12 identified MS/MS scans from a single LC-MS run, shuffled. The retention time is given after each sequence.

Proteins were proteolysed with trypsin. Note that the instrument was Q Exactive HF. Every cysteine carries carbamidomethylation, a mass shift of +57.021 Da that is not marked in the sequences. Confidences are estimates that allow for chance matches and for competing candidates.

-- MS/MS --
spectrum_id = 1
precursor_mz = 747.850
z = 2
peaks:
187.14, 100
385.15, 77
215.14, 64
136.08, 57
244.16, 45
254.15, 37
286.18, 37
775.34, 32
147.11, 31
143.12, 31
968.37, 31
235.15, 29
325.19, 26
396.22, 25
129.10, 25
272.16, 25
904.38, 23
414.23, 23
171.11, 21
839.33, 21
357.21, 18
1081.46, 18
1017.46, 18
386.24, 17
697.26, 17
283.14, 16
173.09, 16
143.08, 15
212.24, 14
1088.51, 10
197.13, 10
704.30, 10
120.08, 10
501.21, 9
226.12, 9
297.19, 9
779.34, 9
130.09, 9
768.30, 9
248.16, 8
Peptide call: GLTAAIEAADQM(ox)CK [secure]
Labelled peaks: y1 = 147.11; y5 = 697.26; y6 = 768.30; y7 = 839.33; y8 = 968.37; y9 = 1081.46; b2 = 171.11; b3 = 272.16; b5 = 414.23; y1-H2O = 129.10; y1-NH3 = 130.09; y7-CH4SO = 775.34; y8-CH4SO = 904.38; y9-CH4SO = 1017.46; b3-H2O = 254.15; b4-H2O = 325.19; b5-H2O = 396.22; a2 = 143.12; a3 = 244.16; a5 = 386.24; int. LTA = 286.18; int. LTAA = 357.21
RT (min): 75.3

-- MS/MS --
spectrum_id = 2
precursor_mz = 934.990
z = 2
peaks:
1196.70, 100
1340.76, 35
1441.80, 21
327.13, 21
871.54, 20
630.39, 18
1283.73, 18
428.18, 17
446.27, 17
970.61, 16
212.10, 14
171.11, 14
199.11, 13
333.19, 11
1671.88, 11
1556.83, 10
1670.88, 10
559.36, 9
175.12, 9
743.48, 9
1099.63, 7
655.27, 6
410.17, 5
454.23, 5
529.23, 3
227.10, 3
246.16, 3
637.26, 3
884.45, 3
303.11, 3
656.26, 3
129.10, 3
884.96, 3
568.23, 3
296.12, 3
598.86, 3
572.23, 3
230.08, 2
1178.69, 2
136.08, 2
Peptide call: TPNDTGSPEVQIAILSAR [secure]
Labelled peaks: y1 = 175.12; y2 = 246.16; y3 = 333.19; y4 = 446.27; y5 = 559.36; y6 = 630.39; y7 = 743.48; y8 = 871.54; y9 = 970.61; y10 = 1099.63; y11 = 1196.70; y11++ = 598.86; y12 = 1283.73; y13 = 1340.76; y14 = 1441.80; y15 = 1556.83; y16 = 1670.88; b2 = 199.11; b4 = 428.18; b5 = 529.23; y11-H2O = 1178.69; b3-NH3 = 296.12; b4-H2O = 410.17; b6-H2O = 568.23; b7-H2O = 655.27; b7-NH3 = 656.26; a2 = 171.11; int. PN = 212.10; int. PE = 227.10; int. ND = 230.08; int. PND = 327.13; int. PEVQ = 454.23; int. PNDTGS = 572.23; y16 isotope = 1671.88
RT (min): 100.4

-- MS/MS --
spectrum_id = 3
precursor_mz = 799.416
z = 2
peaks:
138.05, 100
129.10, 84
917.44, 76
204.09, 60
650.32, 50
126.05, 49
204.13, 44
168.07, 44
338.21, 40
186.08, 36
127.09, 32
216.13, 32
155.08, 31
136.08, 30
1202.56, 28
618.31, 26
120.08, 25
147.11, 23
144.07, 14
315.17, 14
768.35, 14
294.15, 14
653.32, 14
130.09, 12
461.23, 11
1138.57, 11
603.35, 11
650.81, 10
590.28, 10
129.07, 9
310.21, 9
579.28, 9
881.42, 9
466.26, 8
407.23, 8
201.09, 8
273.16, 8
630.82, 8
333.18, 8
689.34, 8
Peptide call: (pyro)-QIIAGSKPMVEGAEGK [secure]
Labelled peaks: y1 = 147.11; y2 = 204.13; y3 = 333.18; y5 = 461.23; y6 = 590.28; y7 = 689.34; y9 = 917.44; y13++ = 630.82; b3 = 338.21; b5 = 466.26; y1-H2O = 129.10; y1-NH3 = 130.09; y3-H2O = 315.17; a3 = 310.21; int. GSK = 273.16
RT (min): 69.4

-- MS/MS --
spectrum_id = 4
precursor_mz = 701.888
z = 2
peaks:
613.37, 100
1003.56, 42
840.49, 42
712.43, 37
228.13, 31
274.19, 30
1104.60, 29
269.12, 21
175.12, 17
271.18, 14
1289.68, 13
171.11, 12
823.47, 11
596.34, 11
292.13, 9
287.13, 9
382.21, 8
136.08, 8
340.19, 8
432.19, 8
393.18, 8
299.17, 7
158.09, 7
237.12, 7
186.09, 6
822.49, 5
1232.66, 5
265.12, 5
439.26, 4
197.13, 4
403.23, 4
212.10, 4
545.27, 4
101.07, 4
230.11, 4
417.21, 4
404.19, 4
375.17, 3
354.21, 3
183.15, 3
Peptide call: IGGATYQVPIEVR [secure]
Labelled peaks: y1 = 175.12; y2 = 274.19; y3 = 403.23; y5 = 613.37; y6 = 712.43; y7 = 840.49; y8 = 1003.56; y9 = 1104.60; y11 = 1232.66; y12 = 1289.68; b2 = 171.11; b3 = 228.13; b4 = 299.17; y1-NH3 = 158.09; y5-NH3 = 596.34; y7-H2O = 822.49; y7-NH3 = 823.47; b5-H2O = 382.21; b6-H2O = 545.27; a4 = 271.18; int. GGA = 186.09; int. VP = 197.13; int. GAT-H2O = 212.10; int. GAT = 230.11; int. TY-CO = 237.12; int. TY = 265.12; int. GGAT = 287.13; int. YQ = 292.13; int. PIE = 340.19; int. TYQ-H2O = 375.17; int. TYQ = 393.18; int. VPIE = 439.26; immonium Q = 101.07; immonium Y = 136.08
RT (min): 85.1

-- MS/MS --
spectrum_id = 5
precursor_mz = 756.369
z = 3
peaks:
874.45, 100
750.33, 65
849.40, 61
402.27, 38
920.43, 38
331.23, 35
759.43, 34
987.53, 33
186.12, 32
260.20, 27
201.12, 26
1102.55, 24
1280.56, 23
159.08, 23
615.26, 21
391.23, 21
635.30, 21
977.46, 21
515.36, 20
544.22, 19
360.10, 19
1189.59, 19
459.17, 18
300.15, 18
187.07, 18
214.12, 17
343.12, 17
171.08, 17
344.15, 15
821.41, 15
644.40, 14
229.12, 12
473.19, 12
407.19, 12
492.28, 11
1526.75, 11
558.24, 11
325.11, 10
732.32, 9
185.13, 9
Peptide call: KYDLDDVAGTSDIDDELAALK [secure]
Labelled peaks: y2 = 260.20; y3 = 331.23; y4 = 402.27; y5 = 515.36; y6 = 644.40; y7 = 759.43; y8 = 874.45; y9 = 987.53; y10 = 1102.55; y11 = 1189.59; b3 = 407.19; b5 = 635.30; b6 = 750.33; b7 = 849.40; b8 = 920.43; b9 = 977.46; b12 = 1280.56; b6-H2O = 732.32; int. GT = 159.08; int. LA = 185.13; int. DL-CO = 201.12; int. DL = 229.12; int. DLD = 344.15; int. DDE = 360.10; int. DLDD = 459.17; int. IDDE = 473.19
RT (min): 112.4

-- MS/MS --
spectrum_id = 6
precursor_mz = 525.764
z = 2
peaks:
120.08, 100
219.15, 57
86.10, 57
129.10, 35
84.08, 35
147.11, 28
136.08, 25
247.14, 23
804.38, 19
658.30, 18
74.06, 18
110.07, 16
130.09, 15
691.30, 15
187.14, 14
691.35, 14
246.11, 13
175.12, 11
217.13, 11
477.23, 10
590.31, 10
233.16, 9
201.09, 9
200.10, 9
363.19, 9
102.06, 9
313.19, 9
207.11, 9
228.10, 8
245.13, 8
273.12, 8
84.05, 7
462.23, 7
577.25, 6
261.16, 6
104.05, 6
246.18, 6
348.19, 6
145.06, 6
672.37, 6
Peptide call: VFLNDNNSK [secure]
Labelled peaks: y1 = 147.11; y3 = 348.19; y4 = 462.23; y5 = 577.25; y6 = 691.30; y7 = 804.38; b2 = 247.14; y1-H2O = 129.10; y1-NH3 = 130.09; a2 = 219.15; int. FL-CO = 233.16; int. FL = 261.16; immonium K-NH3 = 84.08; immonium L/I = 86.10; immonium F = 120.08
RT (min): 34.6

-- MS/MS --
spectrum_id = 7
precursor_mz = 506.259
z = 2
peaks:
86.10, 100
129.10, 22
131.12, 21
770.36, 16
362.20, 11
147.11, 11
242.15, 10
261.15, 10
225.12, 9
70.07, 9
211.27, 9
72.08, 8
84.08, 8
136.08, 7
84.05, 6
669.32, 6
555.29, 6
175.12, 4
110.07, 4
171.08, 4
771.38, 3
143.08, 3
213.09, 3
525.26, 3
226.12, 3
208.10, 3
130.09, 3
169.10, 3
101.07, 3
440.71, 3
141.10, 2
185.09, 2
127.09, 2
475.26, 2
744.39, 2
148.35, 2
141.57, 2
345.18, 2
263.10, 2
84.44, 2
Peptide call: IQTGSYTNK [secure]
Labelled peaks: y1 = 147.11; y2 = 261.15; y3 = 362.20; y4 = 525.26; y6 = 669.32; y7 = 770.36; b2 = 242.15; y1-H2O = 129.10; y1-NH3 = 130.09; y3-NH3 = 345.18; y8-H2O++ = 440.71; b2-NH3 = 225.12; immonium Q-NH3 = 84.05; immonium K-NH3 = 84.08; immonium L/I = 86.10; immonium Q = 101.07; immonium Y = 136.08
RT (min): 24.9

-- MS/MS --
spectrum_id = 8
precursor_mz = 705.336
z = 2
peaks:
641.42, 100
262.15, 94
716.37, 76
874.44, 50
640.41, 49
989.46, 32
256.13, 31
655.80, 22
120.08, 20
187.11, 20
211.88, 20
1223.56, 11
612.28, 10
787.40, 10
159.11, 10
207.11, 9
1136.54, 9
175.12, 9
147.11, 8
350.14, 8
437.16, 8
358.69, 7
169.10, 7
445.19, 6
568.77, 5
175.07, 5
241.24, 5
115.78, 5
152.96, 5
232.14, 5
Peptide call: VSSFDSAPNKDSR [secure]
Labelled peaks: y1 = 175.12; y2 = 262.15; y6 = 716.37; y6++ = 358.69; y7 = 787.40; y8 = 874.44; y9 = 989.46; y10 = 1136.54; y10++ = 568.77; y11 = 1223.56; y11++ = 612.28; y12++ = 655.80; b2 = 187.11; b2-H2O = 169.10; b3-H2O = 256.13; a2 = 159.11; int. SS = 175.07; int. SFD = 350.14; int. SSFD = 437.16; immonium F = 120.08
RT (min): 29.6

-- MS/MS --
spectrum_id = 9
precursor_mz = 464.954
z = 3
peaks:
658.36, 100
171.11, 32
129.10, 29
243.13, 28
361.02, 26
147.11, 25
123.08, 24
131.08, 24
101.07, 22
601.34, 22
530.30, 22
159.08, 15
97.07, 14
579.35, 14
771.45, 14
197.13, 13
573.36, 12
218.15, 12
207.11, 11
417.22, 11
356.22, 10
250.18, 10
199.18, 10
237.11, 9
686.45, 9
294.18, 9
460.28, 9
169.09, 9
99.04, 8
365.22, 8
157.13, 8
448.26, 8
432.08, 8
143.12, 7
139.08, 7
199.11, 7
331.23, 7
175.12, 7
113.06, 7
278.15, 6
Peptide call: TPPVAIQLLELAK [secure]
Labelled peaks: y1 = 147.11; y2 = 218.15; y3 = 331.23; y4 = 460.28; y5 = 573.36; y6 = 686.45; b2 = 199.11; b6 = 579.35; y1-H2O = 129.10; b3-H2O = 278.15; b5-H2O = 448.26; a2 = 171.11; int. PPV = 294.18; int. LLE = 356.22; int. PPVA = 365.22; immonium Q = 101.07
RT (min): 120.3

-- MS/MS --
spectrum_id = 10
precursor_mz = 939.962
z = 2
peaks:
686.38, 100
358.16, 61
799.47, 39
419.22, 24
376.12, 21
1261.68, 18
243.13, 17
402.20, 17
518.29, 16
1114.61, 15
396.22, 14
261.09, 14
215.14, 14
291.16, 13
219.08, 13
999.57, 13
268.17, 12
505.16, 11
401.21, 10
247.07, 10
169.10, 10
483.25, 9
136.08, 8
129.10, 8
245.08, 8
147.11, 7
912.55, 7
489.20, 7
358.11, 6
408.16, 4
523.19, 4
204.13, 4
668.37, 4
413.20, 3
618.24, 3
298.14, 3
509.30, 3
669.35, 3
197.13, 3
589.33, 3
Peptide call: IEDMEFDSILPAVQSGK [secure]
Labelled peaks: y1 = 147.11; y2 = 204.13; y3 = 291.16; y4 = 419.22; y5 = 518.29; y6 = 589.33; y7 = 686.38; y8 = 799.47; y9 = 912.55; y10 = 999.57; y11 = 1114.61; y12 = 1261.68; b2 = 243.13; b3 = 358.16; b4 = 489.20; b5 = 618.24; y1-H2O = 129.10; y4-H2O = 401.21; y4-NH3 = 402.20; y7-H2O = 668.37; y7-NH3 = 669.35; a2 = 215.14; int. PA = 169.10; int. DM-CO = 219.08; int. ED = 245.08; int. DM = 247.07; int. ME = 261.09; int. PAV = 268.17; int. EDM-H2O = 358.11; int. EDM = 376.12; int. PAVQ = 396.22; int. MEF = 408.16; int. PAVQS = 483.25; int. EDME = 505.16; int. DMEF = 523.19
RT (min): 111.3

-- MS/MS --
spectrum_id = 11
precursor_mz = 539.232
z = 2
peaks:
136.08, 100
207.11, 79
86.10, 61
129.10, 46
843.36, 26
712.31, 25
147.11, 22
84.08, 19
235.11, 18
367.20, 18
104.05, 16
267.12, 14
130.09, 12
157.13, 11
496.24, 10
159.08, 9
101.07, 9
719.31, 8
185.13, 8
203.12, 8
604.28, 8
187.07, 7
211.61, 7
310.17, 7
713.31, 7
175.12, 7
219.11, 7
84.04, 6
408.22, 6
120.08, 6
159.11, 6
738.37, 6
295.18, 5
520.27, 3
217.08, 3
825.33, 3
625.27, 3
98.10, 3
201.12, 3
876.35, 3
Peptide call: AYMSEEGYK [secure]
Labelled peaks: y1 = 147.11; y2 = 310.17; y3 = 367.20; y4 = 496.24; y6 = 712.31; y7 = 843.36; b2 = 235.11; y1-H2O = 129.10; y1-NH3 = 130.09; a2 = 207.11; int. EG-CO = 159.08; int. EG = 187.07; int. SE = 217.08; immonium E-H2O = 84.04; immonium K-NH3 = 84.08; immonium M = 104.05; immonium Y = 136.08
RT (min): 38.2

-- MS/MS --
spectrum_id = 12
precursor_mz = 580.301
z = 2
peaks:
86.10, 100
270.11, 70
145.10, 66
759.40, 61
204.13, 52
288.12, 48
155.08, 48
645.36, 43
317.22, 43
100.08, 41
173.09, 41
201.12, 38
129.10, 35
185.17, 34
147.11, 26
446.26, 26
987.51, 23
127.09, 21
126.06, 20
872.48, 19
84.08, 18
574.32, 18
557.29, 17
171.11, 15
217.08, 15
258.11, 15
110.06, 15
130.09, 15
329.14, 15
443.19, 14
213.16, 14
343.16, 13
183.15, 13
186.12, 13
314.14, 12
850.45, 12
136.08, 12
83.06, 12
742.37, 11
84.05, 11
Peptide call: ATDLNAQELGK [secure]
Labelled peaks: y1 = 147.11; y2 = 204.13; y3 = 317.22; y4 = 446.26; y5 = 574.32; y6 = 645.36; y7 = 759.40; y8 = 872.48; y9 = 987.51; b2 = 173.09; b3 = 288.12; y1-H2O = 129.10; y1-NH3 = 130.09; y2-H2O = 186.12; y5-NH3 = 557.29; y7-NH3 = 742.37; b2-H2O = 155.08; b3-H2O = 270.11; a2 = 145.10; int. LG = 171.11; int. TD = 217.08; int. QE = 258.11; int. AQE = 329.14; int. DLN = 343.16; int. NAQE = 443.19; immonium E-H2O = 84.05; immonium K-NH3 = 84.08; immonium L/I = 86.10
RT (min): 45.5